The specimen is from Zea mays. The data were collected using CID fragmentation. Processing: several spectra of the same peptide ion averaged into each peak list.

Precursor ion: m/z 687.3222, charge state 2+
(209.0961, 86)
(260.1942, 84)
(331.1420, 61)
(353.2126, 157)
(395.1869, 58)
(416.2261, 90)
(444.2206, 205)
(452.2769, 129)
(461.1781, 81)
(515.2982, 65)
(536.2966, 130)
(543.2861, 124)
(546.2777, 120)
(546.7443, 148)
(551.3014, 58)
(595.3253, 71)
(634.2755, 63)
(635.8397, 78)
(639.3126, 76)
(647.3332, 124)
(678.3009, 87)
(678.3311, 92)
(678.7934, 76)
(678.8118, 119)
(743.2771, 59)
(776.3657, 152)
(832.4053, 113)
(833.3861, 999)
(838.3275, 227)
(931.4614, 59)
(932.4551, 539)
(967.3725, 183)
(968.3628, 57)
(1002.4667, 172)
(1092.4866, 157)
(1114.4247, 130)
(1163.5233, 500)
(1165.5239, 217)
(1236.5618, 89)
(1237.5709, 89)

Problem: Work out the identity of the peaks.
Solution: 209.0961 -> b2 | 260.1942 -> y2 | 536.2966 -> y4 | 678.3009 -> parent-18(2+) | 678.7934 -> parent-18(2+) iso1 | 678.8118 -> parent-17(2+) | 838.3275 -> b7 | 967.3725 -> b8 | 968.3628 -> b8 iso1 | 1002.4667 -> y8 | 1114.4247 -> b9 | 1165.5239 -> y9 | 1236.5618 -> y10 | 1237.5709 -> y10 iso1

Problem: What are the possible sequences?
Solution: {"HAYSTYDEFLK": "high, 99%"}

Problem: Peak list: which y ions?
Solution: y2, y4, y8, y9 and y10.

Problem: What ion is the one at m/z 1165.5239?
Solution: Ion y9 is the peak at m/z 1165.5239: the last 9 residues (YSTYDEFLK), charge 1+.

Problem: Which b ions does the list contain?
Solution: b2, b7, b8 and b9.